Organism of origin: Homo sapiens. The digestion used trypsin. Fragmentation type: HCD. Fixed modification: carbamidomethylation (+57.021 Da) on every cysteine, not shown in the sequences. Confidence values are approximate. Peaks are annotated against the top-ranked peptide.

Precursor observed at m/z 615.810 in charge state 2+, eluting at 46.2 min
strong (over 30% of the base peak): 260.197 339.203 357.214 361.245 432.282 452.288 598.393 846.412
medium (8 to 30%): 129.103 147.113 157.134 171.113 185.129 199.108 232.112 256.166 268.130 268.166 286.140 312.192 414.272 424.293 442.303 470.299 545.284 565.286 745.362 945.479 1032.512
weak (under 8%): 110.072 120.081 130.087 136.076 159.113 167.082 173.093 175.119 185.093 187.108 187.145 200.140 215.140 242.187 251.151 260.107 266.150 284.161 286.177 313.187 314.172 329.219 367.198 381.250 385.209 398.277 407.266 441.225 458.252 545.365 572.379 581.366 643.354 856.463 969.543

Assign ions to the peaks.
m/z 175.119: y1+ +R
m/z 458.252: y3+ +PW
m/z 545.284: y4+ +S
m/z 745.362: y6+ +EA
m/z 846.412: y7+ +T
m/z 945.479: y8+ +V
m/z 1032.512: y9+ +S
m/z 565.286: y10++ +P
m/z 199.108: b2+ +TP
m/z 286.140: b3+ +S
m/z 385.209: b4+ +V
m/z 441.225: y3-NH3+
m/z 268.130: b3-H2O+
m/z 367.198: b4-H2O+
m/z 171.113: a2+
m/z 357.214: a4+
m/z 266.150: internal-PSV-H2O
m/z 284.161: internal-PSV

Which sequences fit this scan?
TPSVTEASPWR
ID confidence: 0.99

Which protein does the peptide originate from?
Stonin-2 (STON2, Q8WXE9), residues 300 to 310.